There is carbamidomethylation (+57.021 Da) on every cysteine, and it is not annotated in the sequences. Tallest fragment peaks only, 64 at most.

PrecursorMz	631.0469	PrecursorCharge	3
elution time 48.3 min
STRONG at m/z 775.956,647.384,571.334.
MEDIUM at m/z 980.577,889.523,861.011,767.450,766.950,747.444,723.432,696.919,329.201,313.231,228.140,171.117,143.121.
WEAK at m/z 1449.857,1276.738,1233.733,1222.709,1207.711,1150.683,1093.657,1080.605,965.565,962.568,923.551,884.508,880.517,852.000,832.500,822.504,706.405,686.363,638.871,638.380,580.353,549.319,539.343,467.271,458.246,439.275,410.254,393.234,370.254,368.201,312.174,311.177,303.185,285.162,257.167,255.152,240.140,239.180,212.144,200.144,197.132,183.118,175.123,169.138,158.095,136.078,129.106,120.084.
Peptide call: IGGIGTVPVGRVETGILRP
Chance of being right: 0.99
Mods: none; Chemical formula: C84H147N25O24; Calculated monoisotopic mass: 1890.1051 Da; Precursor mass error: +7.3 ppm; Share of listed intensity explained: 44%; From protein: Elongation factor 1-alpha 2 (EEF1A2, Q05639); Protein positions: 256-274; Protein's organism: Homo sapiens; Observed mass: 1890.119 Da
Peak assignments:
y7 2+ 393.234
int(PVGR) 410.254
y10 2+ 549.319
b7-H2O 580.353
y12-H2O 2+ 638.380
y12-NH3 2+ 638.871
y12 2+ 647.384
y13 2+ 696.919
y14 2+ 747.444
y15-H2O 2+ 766.950
y7-H2O 767.450
y15 2+ 775.956
y16 2+ 832.500
y17-H2O 2+ 852.000
y17 2+ 861.011
y18-H2O 2+ 880.517
y8 884.508
y18 2+ 889.523
y10-NH3 1080.605
y12-NH3 1276.738

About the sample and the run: Species of origin: Homo sapiens. The data were collected using HCD fragmentation.